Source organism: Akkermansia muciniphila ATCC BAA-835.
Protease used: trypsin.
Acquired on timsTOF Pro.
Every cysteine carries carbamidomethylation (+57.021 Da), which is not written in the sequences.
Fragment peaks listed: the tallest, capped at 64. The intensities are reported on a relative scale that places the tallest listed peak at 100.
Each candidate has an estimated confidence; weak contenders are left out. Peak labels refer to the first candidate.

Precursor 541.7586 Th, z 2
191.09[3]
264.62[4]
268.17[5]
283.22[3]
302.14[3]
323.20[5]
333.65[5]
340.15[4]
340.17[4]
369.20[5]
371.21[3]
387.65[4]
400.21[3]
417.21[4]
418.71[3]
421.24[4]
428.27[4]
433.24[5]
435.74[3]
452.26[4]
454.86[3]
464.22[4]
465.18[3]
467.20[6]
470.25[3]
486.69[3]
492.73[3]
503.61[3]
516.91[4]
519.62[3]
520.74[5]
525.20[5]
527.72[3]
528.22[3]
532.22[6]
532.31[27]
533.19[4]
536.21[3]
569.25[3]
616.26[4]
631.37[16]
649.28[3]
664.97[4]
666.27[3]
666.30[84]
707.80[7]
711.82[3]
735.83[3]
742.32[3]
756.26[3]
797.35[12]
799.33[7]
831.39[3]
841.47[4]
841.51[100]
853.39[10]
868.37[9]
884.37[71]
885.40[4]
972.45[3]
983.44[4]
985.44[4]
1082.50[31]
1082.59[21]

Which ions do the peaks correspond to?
[(569.25, "y4"), (666.30, "y5 +P"), (333.65, "y5++"), (797.35, "y6 +M"), (884.37, "y7 +S"), (983.44, "y8 +V"), (465.18, "y3-NH3"), (649.28, "y5-NH3"), (1082.50, "parent")]

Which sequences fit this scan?
VVSMPSFCR, probability 99%
Looks chimeric with: LEPLVVSAAGK, 2+, precursor 542.32. Ions: y5 433.24, y6 532.31, y7 631.37, y9 841.51